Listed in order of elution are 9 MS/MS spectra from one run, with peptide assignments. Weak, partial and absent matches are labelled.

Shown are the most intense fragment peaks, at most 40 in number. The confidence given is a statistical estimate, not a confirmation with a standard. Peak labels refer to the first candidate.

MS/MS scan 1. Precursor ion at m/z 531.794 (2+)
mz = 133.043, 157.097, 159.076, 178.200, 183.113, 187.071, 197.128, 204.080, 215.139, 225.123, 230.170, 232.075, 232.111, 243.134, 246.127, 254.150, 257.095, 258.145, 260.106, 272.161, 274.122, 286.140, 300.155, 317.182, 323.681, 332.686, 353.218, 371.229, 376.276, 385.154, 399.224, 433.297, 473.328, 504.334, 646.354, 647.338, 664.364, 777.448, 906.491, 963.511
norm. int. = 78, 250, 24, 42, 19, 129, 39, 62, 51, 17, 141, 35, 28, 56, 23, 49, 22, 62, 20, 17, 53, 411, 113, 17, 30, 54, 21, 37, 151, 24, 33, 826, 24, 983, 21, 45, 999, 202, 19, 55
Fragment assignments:
y_4 664.364
y_3 504.334
y_2 433.297
b_3 286.140
b_2 157.097
y_5 777.448
y_1 376.276
cleaved tag 230.170
int. GE 187.071
int. GEL 300.155
immonium C(cam) 133.043
a_3 258.145
int. C[Carbamidomethyl]A-28 204.080
int. EL 243.134
y_7 963.511
y_4^2+ 332.686
int. LC[Carbamidomethyl] 274.122
int. EL-28 215.139
y_4-17 647.338
a_4 371.229
int. C[Carbamidomethyl]A 232.075
b_4 399.224
int. GE-28 159.076
int. LC[Carbamidomethyl]-28 246.127
y_4-18 646.354
y_6 906.491
int. EL-18 225.123
Peptide: VGELC[Carbamidomethyl]AGK[TMT6plex]
Reliability: 0.99
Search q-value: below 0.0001
Residues whose order the peaks leave open: none

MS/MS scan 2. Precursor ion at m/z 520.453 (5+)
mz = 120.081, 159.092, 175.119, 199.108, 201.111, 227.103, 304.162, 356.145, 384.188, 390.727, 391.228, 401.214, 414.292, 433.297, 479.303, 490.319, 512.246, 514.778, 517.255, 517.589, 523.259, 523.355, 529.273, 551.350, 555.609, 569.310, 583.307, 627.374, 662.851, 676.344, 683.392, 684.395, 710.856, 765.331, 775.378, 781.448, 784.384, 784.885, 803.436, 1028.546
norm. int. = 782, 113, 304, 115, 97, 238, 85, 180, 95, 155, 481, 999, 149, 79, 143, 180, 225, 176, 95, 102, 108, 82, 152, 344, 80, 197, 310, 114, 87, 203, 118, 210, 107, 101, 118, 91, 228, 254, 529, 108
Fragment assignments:
y_3 401.214
immonium F 120.081
b_5 803.436
b_3 551.350
b_8^2+ 583.307
y_1 175.119
b_11^2+ 13C 784.885
int. EP 227.103
b_11^2+ 784.384
y_4-17 512.246
y_5 676.344
int. EPE 356.145
b_7^2+ 514.778
y_4 529.273
b_2 414.292
b_11-18^2+ 775.378
int. EP-28 199.108
immonium W 159.092
b_11^3+ 523.259
b_7 1028.546
b_10-18^2+ 710.856
int. PQHWSE 765.331
y_3^2+ 201.111
y_3-17 384.188
y_2 304.162
a_3 523.355
b_12^3+ 555.609
Peptide: [TMT6plex]-ALHHDPQHWSEPEEFQPER
Reliability: 0.99
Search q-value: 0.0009
Residues whose order the peaks leave open: A1-L2, H4-D5, P6-Q7, W9-E11

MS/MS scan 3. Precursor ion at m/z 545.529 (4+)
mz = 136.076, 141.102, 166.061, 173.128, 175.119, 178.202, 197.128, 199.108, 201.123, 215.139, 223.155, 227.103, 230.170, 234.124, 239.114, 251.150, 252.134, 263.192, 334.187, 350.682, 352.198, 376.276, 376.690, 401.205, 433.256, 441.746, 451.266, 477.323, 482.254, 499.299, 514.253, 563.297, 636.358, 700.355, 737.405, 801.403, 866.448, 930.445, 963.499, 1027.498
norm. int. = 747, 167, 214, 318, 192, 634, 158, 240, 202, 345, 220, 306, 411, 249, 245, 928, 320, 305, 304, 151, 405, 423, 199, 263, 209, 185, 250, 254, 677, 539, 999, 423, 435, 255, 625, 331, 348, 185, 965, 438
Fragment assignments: -
Peptide: not identified

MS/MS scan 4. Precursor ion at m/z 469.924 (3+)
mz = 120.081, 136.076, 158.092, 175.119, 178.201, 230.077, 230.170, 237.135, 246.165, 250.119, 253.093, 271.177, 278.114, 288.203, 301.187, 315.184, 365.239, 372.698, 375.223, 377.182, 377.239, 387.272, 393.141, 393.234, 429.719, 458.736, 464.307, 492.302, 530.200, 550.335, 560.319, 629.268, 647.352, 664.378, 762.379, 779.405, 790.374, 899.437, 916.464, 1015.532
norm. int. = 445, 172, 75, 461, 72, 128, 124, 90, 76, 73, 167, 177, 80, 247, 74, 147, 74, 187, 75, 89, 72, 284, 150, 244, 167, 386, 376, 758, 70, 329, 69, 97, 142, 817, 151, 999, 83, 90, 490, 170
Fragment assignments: -
Peptide: none found

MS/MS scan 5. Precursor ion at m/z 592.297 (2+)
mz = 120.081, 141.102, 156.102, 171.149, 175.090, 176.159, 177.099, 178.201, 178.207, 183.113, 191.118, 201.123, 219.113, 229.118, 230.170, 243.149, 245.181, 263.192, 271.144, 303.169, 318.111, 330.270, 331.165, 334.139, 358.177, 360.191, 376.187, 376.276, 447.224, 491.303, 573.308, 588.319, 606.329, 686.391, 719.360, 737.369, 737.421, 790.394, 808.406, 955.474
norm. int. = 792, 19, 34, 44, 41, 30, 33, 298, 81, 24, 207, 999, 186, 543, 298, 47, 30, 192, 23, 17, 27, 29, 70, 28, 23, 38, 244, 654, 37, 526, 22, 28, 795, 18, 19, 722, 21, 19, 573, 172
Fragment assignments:
a_2 201.123
y_3 606.329
immonium F 120.081
y_4 737.369
y_1 376.276
y_5 808.406
b_2 229.118
y_2 491.303
cleaved tag 230.170
b_3 376.187
int. FA-28 191.118
int. FA 219.113
y_6 955.474
b_4 447.224
y_3-18 588.319
int. AMD 318.111
b_3-18 358.177
y_5-18 790.394
y_4-18 719.360
Peptide: DIFAMDDK[TMT6plex]
Reliability: 0.99
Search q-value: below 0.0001
Residues whose order the peaks leave open: D1-I2

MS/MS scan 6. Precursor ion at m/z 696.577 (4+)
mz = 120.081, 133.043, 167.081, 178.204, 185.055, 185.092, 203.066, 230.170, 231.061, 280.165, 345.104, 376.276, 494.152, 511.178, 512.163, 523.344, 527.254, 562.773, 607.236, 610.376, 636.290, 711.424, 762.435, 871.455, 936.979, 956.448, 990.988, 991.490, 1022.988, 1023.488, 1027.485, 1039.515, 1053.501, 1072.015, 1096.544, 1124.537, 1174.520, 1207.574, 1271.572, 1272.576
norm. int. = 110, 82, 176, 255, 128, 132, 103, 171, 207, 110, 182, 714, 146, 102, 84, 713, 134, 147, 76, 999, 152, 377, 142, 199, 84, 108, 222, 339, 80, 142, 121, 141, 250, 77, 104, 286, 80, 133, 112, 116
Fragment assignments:
y_3 610.376
y_1 376.276
y_2 523.344
y_4 711.424
y_15-64^2+ 13C 991.490
y_15-64^2+ 990.988
b_2 231.061
y_5 871.455
b_3 345.104
int. PS-18 167.081
cleaved tag 230.170
y_15^2+ 13C 1023.488
int. PS 185.092
y_9-17 1272.576
immonium F 120.081
a_2 203.066
b_5-18 511.178
b_5-17 512.163
immonium C(cam) 133.043
y_15^2+ 1022.988
Peptide: DDNPSLPPFERPEAEAM[Oxidation]C[Carbamidomethyl]TSFK[TMT6plex]
Reliability: 0.80

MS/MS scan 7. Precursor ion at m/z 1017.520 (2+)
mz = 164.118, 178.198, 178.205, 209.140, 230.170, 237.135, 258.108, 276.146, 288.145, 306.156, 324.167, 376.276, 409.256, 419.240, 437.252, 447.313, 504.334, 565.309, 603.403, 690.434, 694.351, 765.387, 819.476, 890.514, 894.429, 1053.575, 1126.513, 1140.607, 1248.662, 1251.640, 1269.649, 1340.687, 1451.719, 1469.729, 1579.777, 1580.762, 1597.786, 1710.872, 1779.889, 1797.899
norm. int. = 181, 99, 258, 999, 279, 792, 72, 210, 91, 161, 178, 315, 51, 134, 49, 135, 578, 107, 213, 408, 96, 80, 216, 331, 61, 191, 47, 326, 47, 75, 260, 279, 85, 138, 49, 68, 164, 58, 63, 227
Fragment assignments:
a_2 209.140
b_2 237.135
y_3 504.334
y_5 690.434
y_7 890.514
y_9 1140.607
y_1 376.276
y_11 1340.687
cleaved tag 230.170
y_10 1269.649
y_15 1797.899
y_6 819.476
y_4 603.403
y_8 1053.575
b_3 324.167
y_13 1597.786
b_3-18 306.156
y_12 1469.729
y_2 447.313
b_4-18 419.240
b_5 565.309
b_6 694.351
y_12-18 1451.719
b_7 765.387
y_10-18 1251.640
int. QE 258.108
y_13-17 1580.762
y_15-18 1779.889
b_8 894.429
y_14 1710.872
a_4 409.256
b_4 437.252
y_13-18 1579.777
b_10-18 1126.513
Peptide: HVSIQEAESYAESVGAK[TMT6plex]
Reliability: 0.98
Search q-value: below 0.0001
Residues whose order the peaks leave open: H1-V2

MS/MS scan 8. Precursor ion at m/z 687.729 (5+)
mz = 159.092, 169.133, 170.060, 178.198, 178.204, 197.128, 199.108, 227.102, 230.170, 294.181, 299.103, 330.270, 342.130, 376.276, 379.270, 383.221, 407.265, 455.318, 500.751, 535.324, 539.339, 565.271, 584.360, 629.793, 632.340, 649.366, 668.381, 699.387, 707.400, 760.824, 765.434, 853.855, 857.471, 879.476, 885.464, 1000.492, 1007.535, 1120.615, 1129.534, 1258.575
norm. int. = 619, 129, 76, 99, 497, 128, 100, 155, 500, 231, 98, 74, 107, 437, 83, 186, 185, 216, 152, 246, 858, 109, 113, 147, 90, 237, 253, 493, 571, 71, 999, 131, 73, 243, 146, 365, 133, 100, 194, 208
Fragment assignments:
y_4 765.434
y_2 539.339
immonium W 159.092
y_10^2+ 707.400
cleaved tag 230.170
b_4 699.387
y_1 376.276
b_6 1000.492
y_3 668.381
int. PPVIQ 535.324
y_5 879.476
int. PPVIQN 649.366
int. PPV 294.181
b_2 455.318
b_8 1258.575
b_7 1129.534
y_4^2+ 383.221
int. PPVI 407.265
int. PE 227.102
b_6^2+ 500.751
b_8^2+ 629.793
b_5 885.464
y_6 1007.535
b_12^2+ 853.855
int. PV-28 169.133
int. PV 197.128
b_3 584.360
b_7^2+ 565.271
int. PED 342.130
y_7 1120.615
int. PE-28 199.108
a_1 330.270
a_5 857.471
b_10^2+ 760.824
Peptide: K[TMT6plex]PEDWDEEM[Oxidation]DGEWEPPVIQNPEYK[TMT6plex]
Reliability: 0.98
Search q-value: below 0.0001
Residues whose order the peaks leave open: K1-P2, M9-D10, G11-E12, W13-E14, P15-V17

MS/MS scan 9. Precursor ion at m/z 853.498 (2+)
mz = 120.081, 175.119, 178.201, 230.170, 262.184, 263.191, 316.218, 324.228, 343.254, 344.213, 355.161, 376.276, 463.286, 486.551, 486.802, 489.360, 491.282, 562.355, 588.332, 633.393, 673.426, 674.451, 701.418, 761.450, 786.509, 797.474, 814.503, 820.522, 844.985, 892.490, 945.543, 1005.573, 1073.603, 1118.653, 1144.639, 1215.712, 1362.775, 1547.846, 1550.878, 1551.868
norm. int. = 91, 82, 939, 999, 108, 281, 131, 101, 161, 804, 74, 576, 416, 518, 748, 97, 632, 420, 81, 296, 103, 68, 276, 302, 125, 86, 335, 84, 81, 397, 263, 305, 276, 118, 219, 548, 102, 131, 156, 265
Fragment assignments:
cleaved tag 230.170
b_1 344.213
b_2 491.282
y_1 376.276
y_8 1215.712
y_2 562.355
a_2 463.286
y_5 892.490
b_5 814.503
y_6 1005.573
y_4 761.450
y_3 633.393
b_7 1073.603
b_4 701.418
b_6 945.543
b_8 1144.639
a_1 316.218
a_5 786.509
y_7 1118.653
a_4 673.426
y_9 1362.775
int. PLL 324.228
immonium F 120.081
b_5-17 797.474
b_3 588.332
prec-17^2+ 844.985
Peptide: [TMT6plex]-NFPLLMQAWK[TMT6plex]
Reliability: 0.99
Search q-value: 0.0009
Residues whose order the peaks leave open: none

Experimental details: Organism of origin: Mus musculus. Cleaved with trypsin. MS2 spectra: HCD, acquired on Orbitrap Fusion Lumos.